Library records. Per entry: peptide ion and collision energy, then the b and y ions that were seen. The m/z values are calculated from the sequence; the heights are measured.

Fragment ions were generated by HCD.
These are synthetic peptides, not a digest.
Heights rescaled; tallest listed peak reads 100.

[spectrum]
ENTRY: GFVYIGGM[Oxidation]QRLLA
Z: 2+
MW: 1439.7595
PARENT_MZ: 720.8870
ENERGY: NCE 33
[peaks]
203.139 5.2 [y2]
205.097 54.1 [b2]
304.166 90.5 [b3]
316.223 0.7 [y3]
467.229 19.8 [b4]
472.324 5.4 [y4]
487.776 3.8 [y9²⁺]
563.279 2.6 [b10²⁺]
569.308 1.3 [y10²⁺]
580.313 3.0 [b5]
600.383 5.9 [y5]
637.334 0.6 [b6]
676.363 1.4 [b12²⁺]
694.356 0.5 [b7]
747.418 2.3 [y6]
804.440 16.1 [y7]
861.461 100.0 [y8]
974.545 37.5 [y9]
1125.551 2.3 [b10]
1137.609 24.9 [y10]
1236.677 2.6 [y11]
1238.635 1.7 [b11]

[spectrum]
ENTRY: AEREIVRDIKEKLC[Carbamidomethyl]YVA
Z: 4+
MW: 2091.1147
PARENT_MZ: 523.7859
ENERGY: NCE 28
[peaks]
189.123 3.5 [y2]
201.087 0.2 [b2]
404.235 0.4 [b10³⁺]
427.746 0.5 [b7²⁺]
447.249 2.3 [b11³⁺]
485.259 25.1 [b8²⁺]
489.947 0.8 [b12³⁺]
505.771 0.4 [y8²⁺]
527.642 1.6 [b13³⁺]
541.801 1.3 [b9²⁺]
562.313 3.1 [y9²⁺]
580.986 11.4 [b14³⁺]
605.849 1.9 [b10²⁺]
631.352 0.3 [y15³⁺]
635.340 100.0 [b15³⁺]
668.363 58.2 [b16³⁺]
670.370 1.1 [b11²⁺]
674.366 0.6 [y16³⁺]
734.418 0.5 [b12²⁺]
790.960 0.9 [b13²⁺]
870.975 0.7 [b14²⁺]
882.439 0.2 [y7]

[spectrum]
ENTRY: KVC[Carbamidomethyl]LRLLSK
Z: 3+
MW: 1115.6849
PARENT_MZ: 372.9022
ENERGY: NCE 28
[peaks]
147.113 19.4 [y1]
174.118 0.2 [y3²⁺]
228.171 1.7 [b2]
230.660 0.2 [y4²⁺]
234.145 20.3 [y2]
308.711 0.6 [y5²⁺]
329.197 3.6 [b5²⁺]
347.229 3.5 [y3]
365.253 3.6 [y6²⁺]
385.739 4.0 [b6²⁺]
388.201 0.9 [b3]
442.281 6.5 [b7²⁺]
445.268 58.2 [y7²⁺]
460.313 2.4 [y4]
485.797 11.4 [b8²⁺]
494.802 100.0 [y8²⁺]
501.285 0.8 [b4]
616.414 2.4 [y5]
657.386 2.6 [b5]
729.498 7.9 [y6]
770.471 0.6 [b6]
883.555 0.3 [b7]
889.529 7.3 [y7]

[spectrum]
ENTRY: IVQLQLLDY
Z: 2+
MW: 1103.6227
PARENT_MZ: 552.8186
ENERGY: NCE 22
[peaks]
182.081 69.4 [y1]
213.160 10.2 [b2]
297.108 100.0 [y2]
341.218 22.8 [b3]
410.192 15.8 [y3]
454.302 21.6 [b4]
523.276 22.4 [y4]
582.361 27.9 [b5]
651.335 9.2 [y5]
695.445 51.4 [b6]
808.529 35.4 [b7]
923.556 36.5 [b8]

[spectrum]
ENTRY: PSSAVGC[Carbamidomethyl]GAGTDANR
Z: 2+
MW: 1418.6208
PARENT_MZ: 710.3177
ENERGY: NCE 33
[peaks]
175.119 4.8 [y1]
185.092 13.3 [b2]
272.124 13.9 [b3]
289.162 2.4 [y2]
343.161 46.9 [b4]
360.199 19.3 [y3]
442.230 14.8 [b5]
461.196 2.2 [y9²⁺]
475.226 3.4 [y4]
489.707 1.2 [y10²⁺]
499.251 1.7 [b6]
539.241 2.2 [y11²⁺]
574.759 1.0 [y12²⁺]
576.274 2.3 [y5]
633.295 16.7 [y6]
659.282 2.0 [b7]
704.332 7.5 [y7]
761.354 27.6 [y8]
787.340 1.6 [b9]
921.384 19.3 [y9]
945.409 0.6 [b11]
978.406 100.0 [y10]
1060.436 2.6 [b12]
1077.474 28.3 [y11]
1131.474 4.0 [b13]
1148.511 9.7 [y12]
1235.543 14.9 [y13]
1322.575 12.2 [y14]

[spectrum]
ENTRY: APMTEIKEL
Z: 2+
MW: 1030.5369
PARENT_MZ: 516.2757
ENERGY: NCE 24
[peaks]
132.102 6.1 [y1]
169.097 19.7 [b2]
261.145 4.3 [y2]
300.138 6.6 [b3]
389.239 7.8 [y3]
401.185 5.0 [b4]
432.231 9.4 [y7²⁺]
450.728 16.2 [b8²⁺]
480.757 100.0 [y8²⁺]
502.324 12.2 [y4]
530.228 7.9 [b5]
631.366 11.2 [y5]
643.312 10.4 [b6]
732.414 32.8 [y6]
771.407 8.3 [b7]
863.454 36.3 [y7]
900.450 8.3 [b8]
960.507 3.5 [y8]

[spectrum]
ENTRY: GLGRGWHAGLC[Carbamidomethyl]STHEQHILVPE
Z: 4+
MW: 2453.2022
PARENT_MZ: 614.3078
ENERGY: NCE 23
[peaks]
148.060 1.3 [y1]
171.113 0.3 [b2]
245.113 100.0 [y2]
314.172 2.8 [b6²⁺]
344.182 4.4 [y3]
382.701 1.0 [b7²⁺]
418.220 1.5 [b8²⁺]
446.730 0.4 [b9²⁺]
503.272 1.2 [b10²⁺]
540.588 0.4 [b15³⁺]
583.274 1.0 [b16³⁺]
583.288 1.0 [b11²⁺]
628.961 28.6 [b17³⁺]
666.655 43.7 [b18³⁺]
677.328 0.7 [b13²⁺]
690.999 0.3 [y18³⁺]
704.350 74.6 [b19³⁺]
725.343 0.3 [y12²⁺]
737.373 51.9 [b20³⁺]
745.857 0.5 [b14²⁺]
764.395 3.1 [b7]
810.378 1.4 [b15²⁺]
835.432 0.3 [b8]
874.408 2.4 [b16²⁺]
942.937 6.5 [b17²⁺]
999.479 1.1 [b18²⁺]
1056.021 1.9 [b19²⁺]

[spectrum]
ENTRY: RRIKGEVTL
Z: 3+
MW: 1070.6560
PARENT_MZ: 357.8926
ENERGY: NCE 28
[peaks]
132.102 53.9 [y1]
157.108 0.8 [b2²⁺]
233.150 20.6 [y2]
277.698 3.3 [b4²⁺]
306.209 4.8 [b5²⁺]
313.210 1.2 [b2]
370.730 100.0 [b6²⁺]
380.234 1.2 [y7²⁺]
420.264 54.2 [b7²⁺]
470.788 80.6 [b8²⁺]
611.410 1.0 [b5]
740.453 3.9 [b6]
839.521 1.3 [b7]

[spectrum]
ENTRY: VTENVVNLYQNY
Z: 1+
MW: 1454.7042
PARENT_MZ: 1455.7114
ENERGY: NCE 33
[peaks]
444.209 100.0 [b4]
543.277 93.7 [b5]
642.346 35.9 [b6]
756.389 29.9 [b7]
869.473 94.9 [b8]
1032.536 13.0 [b9]

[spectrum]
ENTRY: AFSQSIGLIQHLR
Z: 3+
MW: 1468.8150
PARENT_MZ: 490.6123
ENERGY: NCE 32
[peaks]
175.119 14.1 [y1]
213.135 0.9 [y3²⁺]
219.113 33.3 [b2]
277.164 0.9 [y4²⁺]
288.203 9.7 [y2]
306.145 4.8 [b3]
333.706 7.5 [y5²⁺]
390.248 3.8 [y6²⁺]
418.759 25.9 [y7²⁺]
425.262 23.7 [y3]
475.301 11.0 [y8²⁺]
518.817 24.8 [y9²⁺]
521.235 0.8 [b5]
553.320 50.1 [y4]
582.846 3.6 [y10²⁺]
626.362 25.6 [y11²⁺]
666.405 44.0 [y5]
699.896 1.1 [y12²⁺]
779.489 15.8 [y6]
836.510 100.0 [y7]
949.594 22.0 [y8]
1036.626 44.8 [y9]

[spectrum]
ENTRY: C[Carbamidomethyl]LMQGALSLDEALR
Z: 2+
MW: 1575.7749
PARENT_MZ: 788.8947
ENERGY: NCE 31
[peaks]
175.119 19.6 [y1]
274.122 69.6 [b2]
405.162 33.1 [b3]
533.221 4.8 [b4]
603.310 14.5 [y5]
716.394 15.5 [y6]
803.426 51.3 [y7]
916.510 44.2 [y8]
987.547 23.3 [y9]
1044.568 100.0 [y10]
1172.627 50.6 [y11]
1303.667 34.8 [y12]

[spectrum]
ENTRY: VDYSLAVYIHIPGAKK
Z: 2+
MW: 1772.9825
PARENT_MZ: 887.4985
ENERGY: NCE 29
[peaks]
147.113 25.0 [y1]
215.103 9.1 [b2]
275.208 4.9 [y2]
378.166 7.4 [b3]
465.198 11.0 [b4]
500.319 100.0 [y5]
578.282 9.0 [b5]
613.403 14.4 [y6]
649.319 17.5 [b6]
698.919 9.7 [y13²⁺]
750.462 28.3 [y7]
780.451 28.8 [y14²⁺]
837.964 6.2 [y15²⁺]
863.546 14.0 [y8]
1026.609 53.8 [y9]
1125.678 33.3 [y10]
1161.594 23.6 [b10]
1196.715 41.0 [y11]
1274.678 27.2 [b11]